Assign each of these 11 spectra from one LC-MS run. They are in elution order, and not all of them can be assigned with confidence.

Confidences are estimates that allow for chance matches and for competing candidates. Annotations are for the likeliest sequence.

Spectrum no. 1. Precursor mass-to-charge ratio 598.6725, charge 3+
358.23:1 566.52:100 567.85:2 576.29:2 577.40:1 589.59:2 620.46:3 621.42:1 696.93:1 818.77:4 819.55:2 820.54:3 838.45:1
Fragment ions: none made
Possible sequences:
#1 [+229.1629]-GDAEEMAQK[+229.1629]K[+229.1629], tentative, 60%
#2 another sequence or form, tentative, 40%

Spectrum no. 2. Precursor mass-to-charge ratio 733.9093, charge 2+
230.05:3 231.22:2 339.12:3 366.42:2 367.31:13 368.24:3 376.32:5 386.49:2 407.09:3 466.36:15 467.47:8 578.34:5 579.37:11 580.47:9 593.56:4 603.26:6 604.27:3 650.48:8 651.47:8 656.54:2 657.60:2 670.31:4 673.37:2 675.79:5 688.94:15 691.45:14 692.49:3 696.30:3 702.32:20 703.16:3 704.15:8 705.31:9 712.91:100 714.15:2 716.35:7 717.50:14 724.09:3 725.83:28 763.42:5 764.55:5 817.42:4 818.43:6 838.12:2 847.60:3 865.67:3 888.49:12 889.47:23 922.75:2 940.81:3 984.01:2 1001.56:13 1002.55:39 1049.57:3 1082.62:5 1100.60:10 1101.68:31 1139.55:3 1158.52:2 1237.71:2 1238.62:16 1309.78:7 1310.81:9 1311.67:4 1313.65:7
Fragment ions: y6+ 603.26, y8+ 817.42, y9+ 888.49, y10+ 1001.56, y11+ 1100.60, b1+ 367.31, b2+ 466.36, b3+ 579.37, b4+ 650.48, b5+ 763.42, y11-H2O+ 1082.62, precursor-NH3++ 725.83, y6+ isotope 604.27
Possible sequences:
#1 [+229.1629]-HVLALTGC[+57.0215]GPGR, firm, 99%
Formula: C60[13C]4H108N19[15N]O17S

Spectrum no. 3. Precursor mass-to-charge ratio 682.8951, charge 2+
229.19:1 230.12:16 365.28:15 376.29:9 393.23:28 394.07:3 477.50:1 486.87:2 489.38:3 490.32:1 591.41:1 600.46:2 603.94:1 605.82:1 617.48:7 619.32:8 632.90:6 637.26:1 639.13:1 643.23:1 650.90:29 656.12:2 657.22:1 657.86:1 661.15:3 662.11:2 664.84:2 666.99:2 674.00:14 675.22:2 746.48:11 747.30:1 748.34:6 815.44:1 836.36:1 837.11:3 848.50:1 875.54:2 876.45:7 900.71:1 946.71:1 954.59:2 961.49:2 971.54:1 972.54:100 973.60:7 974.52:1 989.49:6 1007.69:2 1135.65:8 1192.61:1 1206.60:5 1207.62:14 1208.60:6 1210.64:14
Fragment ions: y1+ 376.29, y2+ 489.38, y3+ 617.48, y4+ 746.48, y6+ 972.54, b1+ 393.23, b3+ 619.32, b4+ 748.34, b5+ 876.45, b6+ 989.49, y6-H2O+ 954.59, a1+ 365.28, precursor-H2O++ 674.00, b1+ isotope 394.07, y4+ isotope 747.30, y6+ isotope 973.60
Possible sequences:
#1 [+229.1629]-YPEEQLK[+229.1629], firm, 99%
Formula: C57[13C]8H103N11[15N]2O18

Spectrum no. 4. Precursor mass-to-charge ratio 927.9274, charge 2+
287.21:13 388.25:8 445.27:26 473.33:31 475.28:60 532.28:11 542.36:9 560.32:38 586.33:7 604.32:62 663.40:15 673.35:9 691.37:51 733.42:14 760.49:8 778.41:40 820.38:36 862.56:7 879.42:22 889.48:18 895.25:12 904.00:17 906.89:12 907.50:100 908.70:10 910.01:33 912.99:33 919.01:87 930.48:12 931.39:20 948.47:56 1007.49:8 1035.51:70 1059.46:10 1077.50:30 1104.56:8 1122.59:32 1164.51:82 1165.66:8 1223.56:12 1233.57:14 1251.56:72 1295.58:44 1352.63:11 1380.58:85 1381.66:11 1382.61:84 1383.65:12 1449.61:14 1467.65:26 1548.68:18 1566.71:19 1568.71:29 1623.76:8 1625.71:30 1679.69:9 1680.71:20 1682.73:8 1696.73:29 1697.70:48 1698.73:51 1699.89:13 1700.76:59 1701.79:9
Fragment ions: y4+ 388.25, y5+ 475.28, y6+ 604.32, y7+ 733.42, y8+ 820.38, y9+ 948.47, y10+ 1077.50, y11+ 1164.51, y12+ 1295.58, y13+ 1382.61, y14+ 1568.71, b1+ 287.21, b2+ 473.33, b3+ 560.32, b4+ 691.37, b5+ 778.41, b6+ 907.50, b7+ 1035.51, b8+ 1122.59, b9+ 1251.56, b10+ 1380.58, b11+ 1467.65, b12+ 1566.71, b13+ 1623.76, b14+ 1680.71, y6-H2O+ 586.33, y9-H2O+ 930.48, y9-NH3+ 931.39, y10-H2O+ 1059.46, b3-H2O+ 542.36, b4-H2O+ 673.35, b5-H2O+ 760.49, b6-H2O+ 889.48, b8-H2O+ 1104.56, b9-H2O+ 1233.57, b11-H2O+ 1449.61, b12-H2O+ 1548.68, a2+ 445.27, a3+ 532.28, a4+ 663.40, a6+ 879.42, a7+ 1007.49, a9+ 1223.56, a10+ 1352.63, precursor-H2O++ 919.01, b6+ isotope 908.70, y11+ isotope 1165.66, b10+ isotope 1381.66, y13+ isotope 1383.65
Possible sequences:
#1 [+229.1629]-GWSMSEQSEESVGGR, firm, 99%
Formula: C73[13C]4H120N21[15N]O29S

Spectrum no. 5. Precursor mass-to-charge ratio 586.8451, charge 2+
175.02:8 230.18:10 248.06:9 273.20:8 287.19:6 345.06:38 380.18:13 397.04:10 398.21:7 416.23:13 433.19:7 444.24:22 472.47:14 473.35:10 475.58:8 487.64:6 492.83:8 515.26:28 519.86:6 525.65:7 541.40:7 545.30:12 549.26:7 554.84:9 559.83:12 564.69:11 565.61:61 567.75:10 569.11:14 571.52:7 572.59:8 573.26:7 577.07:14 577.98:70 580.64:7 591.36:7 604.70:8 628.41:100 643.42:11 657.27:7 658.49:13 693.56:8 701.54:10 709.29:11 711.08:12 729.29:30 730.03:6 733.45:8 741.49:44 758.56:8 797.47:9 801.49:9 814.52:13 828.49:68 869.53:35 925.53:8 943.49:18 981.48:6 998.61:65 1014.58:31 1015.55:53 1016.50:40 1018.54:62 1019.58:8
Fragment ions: y1+ 175.02, y4+ 545.30, y4++ 273.20, y5+ 658.49, y6+ 729.29, y7+ 828.49, b1+ 345.06, b2+ 444.24, b3+ 515.26, b4+ 628.41, b5+ 741.49, b6+ 869.53, b7+ 998.61, y2-NH3+ 287.19, b7-NH3+ 981.48, a2+ 416.23, precursor-H2O++ 577.98
Possible sequences:
#1 [+229.1629]-DVALLQER, good, 85%
#2 [+229.1629]-DVAILQER, speculative, 10%
Formula: C48[13C]4H90N13[15N]O16

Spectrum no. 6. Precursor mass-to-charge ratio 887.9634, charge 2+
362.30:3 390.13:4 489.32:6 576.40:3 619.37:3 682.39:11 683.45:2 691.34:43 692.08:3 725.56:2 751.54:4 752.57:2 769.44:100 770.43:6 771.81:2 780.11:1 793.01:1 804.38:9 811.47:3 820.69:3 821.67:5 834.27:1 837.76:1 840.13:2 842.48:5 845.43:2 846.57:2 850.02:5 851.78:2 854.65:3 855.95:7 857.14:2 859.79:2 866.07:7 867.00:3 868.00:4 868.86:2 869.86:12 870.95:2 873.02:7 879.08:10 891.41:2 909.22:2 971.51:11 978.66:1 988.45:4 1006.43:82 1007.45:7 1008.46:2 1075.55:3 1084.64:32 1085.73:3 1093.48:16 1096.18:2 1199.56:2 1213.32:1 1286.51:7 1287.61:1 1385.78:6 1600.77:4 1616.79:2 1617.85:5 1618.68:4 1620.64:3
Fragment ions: y6+ 682.39, y7+ 769.44, y9+ 971.51, y10+ 1084.64, y11+ 1199.56, y12+ 1286.51, y13+ 1385.78, b1+ 390.13, b2+ 489.32, b3+ 576.40, b4+ 691.34, b5+ 804.38, b6+ 891.41, b7+ 1006.43, b8+ 1093.48, b10+ 1287.61, b13+ 1600.77, b7-H2O+ 988.45, b8-H2O+ 1075.55, a1+ 362.30, precursor-H2O++ 879.08, y6+ isotope 683.45, y7+ isotope 770.43, b7+ isotope 1007.45, y10+ isotope 1085.73
Possible sequences:
#1 [+229.1629]-C[+57.0215]VSDISDSPPTLVR, firm, 99%
Formula: C72[13C]4H128N19[15N]O26S

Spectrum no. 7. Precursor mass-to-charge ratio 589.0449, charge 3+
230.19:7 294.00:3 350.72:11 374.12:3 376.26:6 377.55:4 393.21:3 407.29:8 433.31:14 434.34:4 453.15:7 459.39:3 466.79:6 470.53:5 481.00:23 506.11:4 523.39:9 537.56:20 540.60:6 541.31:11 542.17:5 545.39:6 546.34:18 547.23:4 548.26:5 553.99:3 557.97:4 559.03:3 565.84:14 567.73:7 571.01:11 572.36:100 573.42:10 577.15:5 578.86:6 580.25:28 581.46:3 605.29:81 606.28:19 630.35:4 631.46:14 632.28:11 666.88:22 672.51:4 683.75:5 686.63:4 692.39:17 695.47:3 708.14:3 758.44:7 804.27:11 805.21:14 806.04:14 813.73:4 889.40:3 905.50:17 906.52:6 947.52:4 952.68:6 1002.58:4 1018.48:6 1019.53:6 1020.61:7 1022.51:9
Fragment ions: y1+ 376.26, y2+ 433.31, y3+ 548.26, y5+ 692.39, y7+ 952.68, b2++ 350.72, b3+ 813.73, b3++ 407.29, b4++ 481.00, b5++ 537.56, b6++ 565.84, b8++ 666.88, b9++ 695.47, a2+ 672.51, y2+ isotope 434.34
Possible sequences:
#1 [+229.1629]-K[+229.1629]LLFLGSDGK[+229.1629], firm, 99%
Formula: C74[13C]12H144N15[15N]3O20

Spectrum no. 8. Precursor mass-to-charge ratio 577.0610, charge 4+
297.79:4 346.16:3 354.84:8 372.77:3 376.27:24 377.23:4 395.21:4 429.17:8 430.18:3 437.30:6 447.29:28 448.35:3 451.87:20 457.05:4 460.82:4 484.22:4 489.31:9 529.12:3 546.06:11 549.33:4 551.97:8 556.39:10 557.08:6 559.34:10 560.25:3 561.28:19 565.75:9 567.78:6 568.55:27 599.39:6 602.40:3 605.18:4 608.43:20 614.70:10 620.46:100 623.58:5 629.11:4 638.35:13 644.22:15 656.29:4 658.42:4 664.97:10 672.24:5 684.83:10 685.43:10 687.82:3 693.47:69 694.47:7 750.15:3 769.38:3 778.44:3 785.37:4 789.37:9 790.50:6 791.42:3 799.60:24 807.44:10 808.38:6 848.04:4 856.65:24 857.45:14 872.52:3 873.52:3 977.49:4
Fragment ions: y1+ 376.27, y2+ 447.29, y4++ 354.84, y8++ 608.43, y9++ 664.97, y10++ 693.47, y11++ 750.15, b5+ 807.44, b7+ 977.49, b8++ 546.06, b12++ 799.60, b13++ 856.65, b5-H2O+ 789.37, y1+ isotope 377.23, y2+ isotope 448.35, b5-H2O+ isotope 790.50, b5+ isotope 808.38
Possible sequences:
#1 [+229.1629]-DFIDSLGLLHEQNM[+15.9949]AK[+229.1629], firm, 99%
Formula: C96[13C]8H167N23[15N]2O31S

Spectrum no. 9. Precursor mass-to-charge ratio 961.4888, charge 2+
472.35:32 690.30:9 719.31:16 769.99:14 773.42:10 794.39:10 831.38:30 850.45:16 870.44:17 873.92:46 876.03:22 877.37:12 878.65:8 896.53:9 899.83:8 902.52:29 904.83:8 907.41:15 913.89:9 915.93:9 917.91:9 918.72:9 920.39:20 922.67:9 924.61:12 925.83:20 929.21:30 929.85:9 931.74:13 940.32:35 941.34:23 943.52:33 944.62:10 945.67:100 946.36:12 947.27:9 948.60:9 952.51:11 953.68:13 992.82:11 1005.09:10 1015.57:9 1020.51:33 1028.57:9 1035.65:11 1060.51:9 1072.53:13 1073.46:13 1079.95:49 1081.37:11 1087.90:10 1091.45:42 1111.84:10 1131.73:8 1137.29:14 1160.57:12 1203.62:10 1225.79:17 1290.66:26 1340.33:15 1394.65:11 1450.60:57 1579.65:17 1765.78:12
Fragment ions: y4+ 472.35, y7+ 831.38, y8+ 902.52, y9+ 1015.57, y10+ 1072.53, y11+ 1203.62, y12+ 1290.66, y14+ 1579.65, b4+ 719.31, b5+ 850.45, b6+ 907.41, b7+ 1020.51, b8+ 1091.45, b11+ 1450.60, b8-H2O+ 1073.46, precursor-H2O++ 952.51
Possible sequences:
#1 [+229.1629]-IC[+57.0215]ESMGLAPFDLSPR, firm, 99%
Formula: C81[13C]4H137N20[15N]O25S2

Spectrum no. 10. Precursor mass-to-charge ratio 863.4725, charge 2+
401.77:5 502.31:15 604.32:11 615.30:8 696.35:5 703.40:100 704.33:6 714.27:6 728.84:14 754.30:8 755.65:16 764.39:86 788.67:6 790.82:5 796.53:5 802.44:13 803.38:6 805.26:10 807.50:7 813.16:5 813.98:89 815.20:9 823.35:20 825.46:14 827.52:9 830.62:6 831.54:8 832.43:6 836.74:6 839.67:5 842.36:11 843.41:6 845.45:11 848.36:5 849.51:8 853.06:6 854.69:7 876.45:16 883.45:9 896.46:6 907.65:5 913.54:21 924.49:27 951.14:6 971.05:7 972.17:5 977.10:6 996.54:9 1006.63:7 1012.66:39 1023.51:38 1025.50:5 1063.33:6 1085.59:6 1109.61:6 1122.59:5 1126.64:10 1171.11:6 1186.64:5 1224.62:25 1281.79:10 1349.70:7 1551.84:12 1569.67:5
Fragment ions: y4+ 502.31, y9+ 1085.59, y10+ 1186.64, y11+ 1349.70, b5+ 883.45, b6+ 996.54, b7+ 1109.61, b8+ 1224.62, b11+ 1551.84, y7-H2O+ 825.46
Possible sequences:
#1 [+229.1629]-FYTNQLLDVLDR, good, 90%
Formula: C76[13C]4H125N18[15N]O23

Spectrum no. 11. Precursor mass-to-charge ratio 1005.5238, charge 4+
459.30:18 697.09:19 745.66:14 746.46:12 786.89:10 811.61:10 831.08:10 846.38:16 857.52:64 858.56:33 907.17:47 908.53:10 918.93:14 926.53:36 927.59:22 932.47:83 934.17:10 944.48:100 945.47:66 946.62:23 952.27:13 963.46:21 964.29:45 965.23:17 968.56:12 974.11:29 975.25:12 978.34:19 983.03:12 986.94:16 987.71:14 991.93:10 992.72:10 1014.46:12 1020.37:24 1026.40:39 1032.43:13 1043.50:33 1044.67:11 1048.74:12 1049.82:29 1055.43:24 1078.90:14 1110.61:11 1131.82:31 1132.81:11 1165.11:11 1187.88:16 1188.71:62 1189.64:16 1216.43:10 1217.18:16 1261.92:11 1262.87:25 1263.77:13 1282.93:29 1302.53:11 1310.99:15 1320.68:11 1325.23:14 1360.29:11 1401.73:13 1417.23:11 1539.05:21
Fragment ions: y5+ 459.30, y9+ 857.52, y10+ 944.48, y11+ 1043.50, y26++ 1261.92, b5+ 811.61, b6+ 926.53, b18++ 1131.82, b24++ 1417.23, b6-H2O+ 908.53, y9+ isotope 858.56, b6+ isotope 927.59, y10+ isotope 945.47, y11+ isotope 1044.67
Possible sequences:
#1 [+229.1629]-LILELDPTFEPIPTHMNALGSQANGSVSPDSVGGGLR, good, 90%
Formula: C173[13C]4H285N46[15N]O57S

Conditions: Species of origin: Homo sapiens. Sample conditions: fraction: 17. Cleaved with trypsin. MS2 spectra: CID, acquired on Orbitrap Fusion Lumos. MS2 resolution: low (0.5 m/z tolerance).